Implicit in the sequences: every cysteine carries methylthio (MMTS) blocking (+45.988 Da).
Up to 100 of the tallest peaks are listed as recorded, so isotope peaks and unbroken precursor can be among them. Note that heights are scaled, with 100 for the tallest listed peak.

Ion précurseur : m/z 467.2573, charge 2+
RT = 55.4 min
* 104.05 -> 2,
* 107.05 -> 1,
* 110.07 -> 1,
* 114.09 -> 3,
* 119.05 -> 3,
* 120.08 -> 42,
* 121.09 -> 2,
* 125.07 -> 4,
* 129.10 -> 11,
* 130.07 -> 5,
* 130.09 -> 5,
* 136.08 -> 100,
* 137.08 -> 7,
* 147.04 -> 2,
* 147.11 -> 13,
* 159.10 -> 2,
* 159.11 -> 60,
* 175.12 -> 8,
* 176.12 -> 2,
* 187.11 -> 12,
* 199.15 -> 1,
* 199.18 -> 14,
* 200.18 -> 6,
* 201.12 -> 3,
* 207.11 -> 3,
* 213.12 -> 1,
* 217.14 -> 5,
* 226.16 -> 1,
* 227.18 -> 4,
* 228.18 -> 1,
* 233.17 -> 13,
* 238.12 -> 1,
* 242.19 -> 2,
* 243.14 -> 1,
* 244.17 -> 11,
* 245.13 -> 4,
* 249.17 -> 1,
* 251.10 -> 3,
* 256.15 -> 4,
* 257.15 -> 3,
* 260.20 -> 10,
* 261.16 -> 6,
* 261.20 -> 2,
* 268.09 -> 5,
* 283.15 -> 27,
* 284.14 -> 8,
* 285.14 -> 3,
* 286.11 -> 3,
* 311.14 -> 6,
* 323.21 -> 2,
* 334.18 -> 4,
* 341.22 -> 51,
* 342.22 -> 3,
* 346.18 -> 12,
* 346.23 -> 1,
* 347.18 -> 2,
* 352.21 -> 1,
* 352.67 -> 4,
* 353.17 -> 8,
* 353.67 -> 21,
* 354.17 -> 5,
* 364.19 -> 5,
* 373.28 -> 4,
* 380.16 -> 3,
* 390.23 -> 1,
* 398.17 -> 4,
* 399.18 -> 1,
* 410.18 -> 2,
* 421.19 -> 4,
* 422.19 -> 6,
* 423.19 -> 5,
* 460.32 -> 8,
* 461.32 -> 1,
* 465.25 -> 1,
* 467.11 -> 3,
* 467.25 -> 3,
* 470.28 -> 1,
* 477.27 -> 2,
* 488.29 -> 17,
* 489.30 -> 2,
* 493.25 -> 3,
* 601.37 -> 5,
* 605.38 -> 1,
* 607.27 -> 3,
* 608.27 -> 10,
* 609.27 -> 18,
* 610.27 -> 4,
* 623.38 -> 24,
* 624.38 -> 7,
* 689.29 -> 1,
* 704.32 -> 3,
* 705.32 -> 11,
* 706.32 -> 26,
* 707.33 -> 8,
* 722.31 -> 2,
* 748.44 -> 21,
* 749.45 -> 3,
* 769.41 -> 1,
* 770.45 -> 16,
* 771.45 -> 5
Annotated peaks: 147.11 y(1) +K, 260.20 y(2) +L, 373.28 y(3) +L, 460.32 y(4) +S, 623.38 y(5) +Y, 770.45 y(6) +F, 311.14 b(2) +YF, 129.10 y(1)-18, 130.09 y(1)-17, 242.19 y(2)-18, 283.15 a(2), 346.18 int. YSL-18, 364.19 int. YSL, 380.16 int. FYS-18, 398.17 int. FYS, 477.27 int. YSLL, 120.08 imm(F), 136.08 imm(Y), 121.09 imm(F) isotope, 137.08 imm(Y) isotope, 261.20 y(2) isotope, 347.18 int. YSL-18 isotope, 461.32 y(4) isotope, 624.38 y(5) isotope, 771.45 y(6) isotope
Leading candidate: YFYSLLK
Reliability: 0.99
Formula: C48H68N8O11 | Monoisotopic mass: 932.5008 Da | Error: -0.8 ppm | Explained intensity: 40% | Bond coverage: 6 of 6 | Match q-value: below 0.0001 | Protein match: V-type proton ATPase subunit a, vacuolar isoform (VPH1, P32563) | Protein positions: 71-77 | Species: Saccharomyces cerevisiae | Measured neutral mass: 932.500 Da | Order not shown by the fragments: none

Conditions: This sample is of Saccharomyces cerevisiae origin. Conditions of this sample: material: mitochondria; method: Orbitrap Exploris 480, DDA positive mode. The protein sample was treated with trypsin for digestion.